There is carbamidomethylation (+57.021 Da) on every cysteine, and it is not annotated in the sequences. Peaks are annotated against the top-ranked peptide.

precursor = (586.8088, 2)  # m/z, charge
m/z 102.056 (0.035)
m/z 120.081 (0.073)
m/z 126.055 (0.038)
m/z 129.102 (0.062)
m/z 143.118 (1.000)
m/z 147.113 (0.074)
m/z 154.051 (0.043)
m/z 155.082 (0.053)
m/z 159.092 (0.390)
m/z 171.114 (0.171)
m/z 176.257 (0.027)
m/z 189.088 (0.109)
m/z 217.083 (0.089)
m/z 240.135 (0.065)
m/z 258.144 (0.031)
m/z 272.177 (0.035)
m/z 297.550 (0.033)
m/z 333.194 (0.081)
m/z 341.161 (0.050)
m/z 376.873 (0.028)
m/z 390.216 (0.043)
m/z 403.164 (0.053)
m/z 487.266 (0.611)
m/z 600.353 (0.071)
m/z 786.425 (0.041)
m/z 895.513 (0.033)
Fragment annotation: 147.113 y1 +K | 333.194 y2 +W | 390.216 y3 +G | 487.266 y4 +P | 600.353 y5 +L | 786.425 y6 +W | 171.114 b2 +GI | 258.144 b3 +S | 129.102 y1-18 | 240.135 b3-18 | 143.118 a2 | 155.082 internal-PG | 189.088 internal-SE-28 | 217.083 internal-SE | 341.161 internal-PGW | 403.164 internal-SEW | 102.056 imm. E | 159.092 imm. W
Proposed sequence: GISEWLPGWK
Est. probability: 99%
Molecular formula: C57H81N13O14
Calculated monoisotopic mass: 1171.6026 Da
Mass error: +0.4 ppm
Share of listed intensity explained: 91%
Backbone bonds with an ion: 8 of 9
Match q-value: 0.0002
Protein match: Ribonuclease H (rnhA, Q0K8W6)
Residues: 76-85
Measured neutral mass: 1171.603 Da
Order not shown by the fragments: G1-I2

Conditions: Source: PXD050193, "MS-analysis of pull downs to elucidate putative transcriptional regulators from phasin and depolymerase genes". Derived from Cupriavidus necator H16. Enzyme used for proteolysis: trypsin. Run on Q Exactive HF. Peaks come from MaxQuant's processed lists, in which most multiply charged fragments are given as 1+.